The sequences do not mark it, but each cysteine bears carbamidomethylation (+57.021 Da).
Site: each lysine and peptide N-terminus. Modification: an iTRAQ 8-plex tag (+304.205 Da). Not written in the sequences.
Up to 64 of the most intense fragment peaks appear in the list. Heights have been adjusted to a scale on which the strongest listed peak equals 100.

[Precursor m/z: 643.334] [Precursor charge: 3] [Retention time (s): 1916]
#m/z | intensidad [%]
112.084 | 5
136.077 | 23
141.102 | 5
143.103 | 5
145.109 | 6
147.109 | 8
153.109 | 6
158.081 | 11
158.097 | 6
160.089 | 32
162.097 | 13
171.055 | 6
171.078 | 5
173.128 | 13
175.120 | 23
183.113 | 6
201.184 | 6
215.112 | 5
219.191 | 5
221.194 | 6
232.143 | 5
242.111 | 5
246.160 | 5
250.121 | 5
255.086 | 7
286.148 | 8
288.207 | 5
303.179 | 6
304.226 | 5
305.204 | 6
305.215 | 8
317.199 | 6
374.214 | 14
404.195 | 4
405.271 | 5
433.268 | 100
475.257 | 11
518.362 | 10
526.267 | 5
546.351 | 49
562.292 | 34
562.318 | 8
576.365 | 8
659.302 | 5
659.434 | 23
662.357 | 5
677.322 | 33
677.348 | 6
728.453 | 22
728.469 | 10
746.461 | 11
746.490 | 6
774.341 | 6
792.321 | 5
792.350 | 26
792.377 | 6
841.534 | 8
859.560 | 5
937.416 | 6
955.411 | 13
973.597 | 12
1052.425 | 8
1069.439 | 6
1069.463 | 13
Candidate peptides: {"QILSLNYDDSTAAGR": "99%"}
PTMs: only the fixed ones
Matched intensity: 65%
Bonds covered: 14 of 14
Source protein: WASH complex subunit 5 (Washc5, Q8C2E7)
Species: Mus musculus
Measured neutral mass: 1926.980 Da
Order not shown by the fragments: none
Fragment annotation:
136.077,imm Y
175.120,y1
215.112,y2-NH3
232.143,y2
286.148,y3-NH3
303.179,y3
305.215,cleaved tag
374.214,y4
405.271,a1
433.268,b1
475.257,y5
518.362,a2
546.351,b2
562.292,y6
659.302,y7-H2O
659.434,b3
677.322,y7
728.469,b4-H2O
746.461,b4
774.341,y8-H2O
792.350,y8
841.534,b5-H2O
859.560,b5
937.416,y9-H2O
955.411,y9
973.597,b6
1052.425,y10-NH3
1069.463,y10

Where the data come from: The sample was prepared from Mus musculus. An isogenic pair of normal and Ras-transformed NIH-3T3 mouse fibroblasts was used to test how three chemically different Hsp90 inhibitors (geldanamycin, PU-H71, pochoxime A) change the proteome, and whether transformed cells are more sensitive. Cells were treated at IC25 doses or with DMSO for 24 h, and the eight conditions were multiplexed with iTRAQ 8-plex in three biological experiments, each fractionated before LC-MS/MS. Sample details: material: cultured fibroblast cells; time: 24 h treatment; medium: DMEM with 10% fetal bovine serum; mixed in run: normal NIH-3T3 and Ras-transformed NIH-3T3 cells treated with vehicle (DMSO), geldanamycin, PU-H71 or pochoxime A. Enzymatic digestion was performed using trypsin. Instrument = TripleTOF 5600.